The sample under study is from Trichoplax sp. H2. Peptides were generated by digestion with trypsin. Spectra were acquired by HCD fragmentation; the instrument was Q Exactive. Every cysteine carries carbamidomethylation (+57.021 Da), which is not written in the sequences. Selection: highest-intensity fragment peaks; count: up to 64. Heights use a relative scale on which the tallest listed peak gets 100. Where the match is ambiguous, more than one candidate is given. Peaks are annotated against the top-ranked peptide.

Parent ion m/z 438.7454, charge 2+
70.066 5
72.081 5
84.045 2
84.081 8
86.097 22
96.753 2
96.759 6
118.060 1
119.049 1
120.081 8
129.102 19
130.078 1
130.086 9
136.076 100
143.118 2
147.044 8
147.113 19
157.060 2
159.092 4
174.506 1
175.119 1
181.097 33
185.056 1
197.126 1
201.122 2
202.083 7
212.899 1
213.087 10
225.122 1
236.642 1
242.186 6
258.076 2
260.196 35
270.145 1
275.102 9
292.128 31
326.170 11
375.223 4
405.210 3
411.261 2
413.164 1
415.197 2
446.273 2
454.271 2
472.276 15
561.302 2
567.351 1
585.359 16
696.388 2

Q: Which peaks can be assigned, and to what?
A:
mz,ion
147.113,y1
260.196,y2
375.223,y3
472.276,y4
236.642,y4++
585.359,y5
292.128,b2
405.210,b3
129.102,y1-H2O
130.086,y1-NH3
242.186,y2-H2O
567.351,y5-H2O
696.388,y6-NH3
275.102,b2-NH3
213.087,int. PD
326.170,int. LPD
70.066,immonium P
84.045,immonium Q-NH3
84.081,immonium K-NH3
86.097,immonium L/I
136.076,immonium Y

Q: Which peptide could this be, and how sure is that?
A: {"YQLPDLK": "99%"}